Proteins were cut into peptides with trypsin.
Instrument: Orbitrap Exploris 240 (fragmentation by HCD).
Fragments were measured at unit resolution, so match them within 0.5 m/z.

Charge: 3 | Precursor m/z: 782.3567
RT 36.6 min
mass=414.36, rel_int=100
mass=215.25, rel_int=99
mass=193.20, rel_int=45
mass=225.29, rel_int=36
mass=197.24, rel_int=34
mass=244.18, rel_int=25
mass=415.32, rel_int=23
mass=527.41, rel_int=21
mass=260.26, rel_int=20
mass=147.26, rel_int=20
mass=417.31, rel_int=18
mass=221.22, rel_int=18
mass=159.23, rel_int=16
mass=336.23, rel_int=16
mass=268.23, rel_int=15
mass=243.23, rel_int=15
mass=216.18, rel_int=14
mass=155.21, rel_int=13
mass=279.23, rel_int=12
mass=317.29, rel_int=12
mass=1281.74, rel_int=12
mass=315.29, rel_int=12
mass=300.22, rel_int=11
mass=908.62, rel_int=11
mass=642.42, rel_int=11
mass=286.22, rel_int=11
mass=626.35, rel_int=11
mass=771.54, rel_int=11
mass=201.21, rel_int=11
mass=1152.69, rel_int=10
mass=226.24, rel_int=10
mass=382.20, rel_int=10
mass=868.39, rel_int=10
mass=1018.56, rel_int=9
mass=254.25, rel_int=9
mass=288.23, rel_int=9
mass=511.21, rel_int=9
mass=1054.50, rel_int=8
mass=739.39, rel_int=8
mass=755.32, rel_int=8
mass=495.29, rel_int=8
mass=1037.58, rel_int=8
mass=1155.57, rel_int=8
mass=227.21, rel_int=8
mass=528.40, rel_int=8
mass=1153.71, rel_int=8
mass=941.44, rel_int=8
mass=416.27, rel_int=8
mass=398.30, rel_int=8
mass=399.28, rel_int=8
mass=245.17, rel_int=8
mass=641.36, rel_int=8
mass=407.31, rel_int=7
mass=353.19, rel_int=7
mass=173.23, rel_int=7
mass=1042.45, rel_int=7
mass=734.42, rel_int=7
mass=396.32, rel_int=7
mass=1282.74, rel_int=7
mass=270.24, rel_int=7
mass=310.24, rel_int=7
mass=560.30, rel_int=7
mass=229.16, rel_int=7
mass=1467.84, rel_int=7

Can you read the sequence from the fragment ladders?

With a charge of 3+, the precursor at m/z 782.3567 amounts to 2344.048 Da as a neutral molecule.

y series, C-terminal end first, starting from the mass of water plus a proton (19.018):
y1 147.26: +128.24 = K/Q
y2 260.26: +113.00 = L/I
y3 317.29: +57.03 = G
y4 414.36: +97.07 = P
y5 527.41: +113.05 = L/I
y6 642.42: +115.01 = D
y7 771.54: +129.12 = E
y8 908.62: +137.08 = H
y9 1037.58: +128.96 = E
y10 1152.69: +115.11 = D
y11 1281.74: +129.05 = E
y12 1467.84: +186.10 = W
Final y -> MH+: 877.22 = an unassigned stretch

Starting from a proton (1.007), the b series reads from the N-terminus:
b2 243.23: +242.22 = a gap that could be E + L/I, or K/Q + N
b3 300.22: +56.99 = G

b 300.22 plus y 1467.84 differs from the neutral mass plus two protons by 578.00 = an unassigned stretch

Together the steps give <242.22>G<578.00>WEDEHEDLPGL(K/Q), with each open stretch written as its mass. I and L are not distinguished.

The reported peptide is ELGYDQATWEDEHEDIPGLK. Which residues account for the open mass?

EL accounts for the 242.22 gap (calc. 242.127).
YDQAT accounts for the 578.00 gap (calc. 578.234).
Its calculated mass is 2344.050 Da, and the precursor gives 2344.048.

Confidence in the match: 99%
Fragment ions:
ion	m/z
y1	147.26
y2	260.26
y3	317.29
y4	414.36
y5	527.41
y6	642.42
y7	771.54
y8	908.62
y9	1037.58
y10	1152.69
y11	1281.74
y11^2	641.36
y12	1467.84
y12^2	734.42
y19^3	739.39
b2	243.23
b3	300.22
y4-H2O	396.32
b2-H2O	225.29
b5-H2O	560.30
a2	215.25
imm(W)	159.23
y4 M+1	415.32
y5 M+1	528.40
y10 M+1	1153.71
y11 M+1	1282.74